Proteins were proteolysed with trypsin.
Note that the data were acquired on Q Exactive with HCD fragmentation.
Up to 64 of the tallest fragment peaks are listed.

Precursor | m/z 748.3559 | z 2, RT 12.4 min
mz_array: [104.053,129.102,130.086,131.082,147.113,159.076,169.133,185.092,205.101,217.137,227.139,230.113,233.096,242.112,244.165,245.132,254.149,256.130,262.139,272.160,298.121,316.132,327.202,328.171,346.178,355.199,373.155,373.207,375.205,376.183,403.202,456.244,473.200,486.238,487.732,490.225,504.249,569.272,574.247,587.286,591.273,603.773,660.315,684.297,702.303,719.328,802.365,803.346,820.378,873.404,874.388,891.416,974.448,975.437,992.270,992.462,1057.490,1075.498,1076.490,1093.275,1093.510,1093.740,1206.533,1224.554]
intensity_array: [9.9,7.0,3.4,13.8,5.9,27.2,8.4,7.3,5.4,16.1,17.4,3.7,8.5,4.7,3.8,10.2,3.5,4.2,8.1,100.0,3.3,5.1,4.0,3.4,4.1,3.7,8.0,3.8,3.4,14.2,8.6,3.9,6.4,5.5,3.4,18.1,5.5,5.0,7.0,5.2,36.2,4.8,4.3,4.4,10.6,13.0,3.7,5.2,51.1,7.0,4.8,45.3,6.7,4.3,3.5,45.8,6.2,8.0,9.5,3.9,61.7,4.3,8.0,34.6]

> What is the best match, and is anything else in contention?
SAIMTTATQTNNDK
Posterior probability: 0.99
Close rivals: n/a

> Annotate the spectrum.
272.160: b3
1093.510: y10
820.378: y7
992.462: y9
891.416: y8
591.273: y5
1224.554: y11
159.076: b2
490.225: y4
217.137: IM-28 internal
376.183: y3
131.082: a2
719.328: y6
702.303: y6-17
245.132: IM internal
104.053: imm(M)
1076.490: y10-17
403.202: b4
233.096: MT internal
262.139: y2
1206.533: y11-18
1075.498: y10-18
129.102: y1-18
873.404: y8-18
574.247: y5-17
974.448: y9-18
473.200: y4-17
147.113: y1
486.238: b5-18
504.249: b5
205.101: MT-28 internal
587.286: b6-18
803.346: y7-17
603.773: y11-18^2
874.388: y8-17
660.315: y12-18^2
975.437: y9-17
346.178: IMT internal
244.165: a3
230.113: TQ internal
802.365: y7-18
254.149: b3-18
130.086: y1-17
328.171: IMT-18 internal
375.205: a4
487.732: y9-18^2

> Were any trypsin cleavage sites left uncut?
No missed cleavages.

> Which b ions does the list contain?
b2, b3, b4 and b5.

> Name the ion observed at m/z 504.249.
mz=504.249; ion=b5; description=the first 5 residues (SAIMT), charge 1+